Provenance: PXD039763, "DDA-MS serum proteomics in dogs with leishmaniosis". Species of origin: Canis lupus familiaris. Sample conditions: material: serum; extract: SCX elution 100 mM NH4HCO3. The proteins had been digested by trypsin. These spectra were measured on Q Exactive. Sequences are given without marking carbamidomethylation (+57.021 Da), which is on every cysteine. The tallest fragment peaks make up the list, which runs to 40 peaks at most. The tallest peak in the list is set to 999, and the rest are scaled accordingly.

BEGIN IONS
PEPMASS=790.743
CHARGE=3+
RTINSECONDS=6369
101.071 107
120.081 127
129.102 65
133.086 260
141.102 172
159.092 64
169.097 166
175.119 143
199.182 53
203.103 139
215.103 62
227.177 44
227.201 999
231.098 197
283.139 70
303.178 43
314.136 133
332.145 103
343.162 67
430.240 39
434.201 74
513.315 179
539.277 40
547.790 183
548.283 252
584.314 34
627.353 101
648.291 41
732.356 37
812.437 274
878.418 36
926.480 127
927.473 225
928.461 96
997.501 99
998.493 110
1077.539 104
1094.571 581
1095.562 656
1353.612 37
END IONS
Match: TETITGFQVDAIPANGQNPIQR
Estimated probability: 99%
Modified residues: none; Formula: C102H164N30O35; Theoretical neutral mass: 2369.1975 Da; Intensity explained: 51%; Backbone bonds with an ion: 10 of 21; Precursor neutral mass: 2369.207 Da; Order not shown by the fragments: T1-E2, I4-Q8, V9-I12, P13-A14, G16-Q17, P19-I20
Annotation: 101.071 is immonium Q | 120.081 is immonium F | 141.102 is int. PA-CO | 169.097 is int. PA | 175.119 is y1 | 203.103 is a2 | 215.103 is int. VD | 231.098 is b2 | 283.139 is int. PAN | 303.178 is y2 | 314.136 is b3-H2O | 332.145 is b3 | 343.162 is int. QVD | 434.201 is int. TGFQ | 513.315 is y4 | 539.277 is y10-NH3(2+) | 547.790 is y10(2+) | 627.353 is y5 | 732.356 is b7-H2O | 812.437 is y7 | 878.418 is b8 | 926.480 is y8 | 1077.539 is y10-NH3 | 1094.571 is y10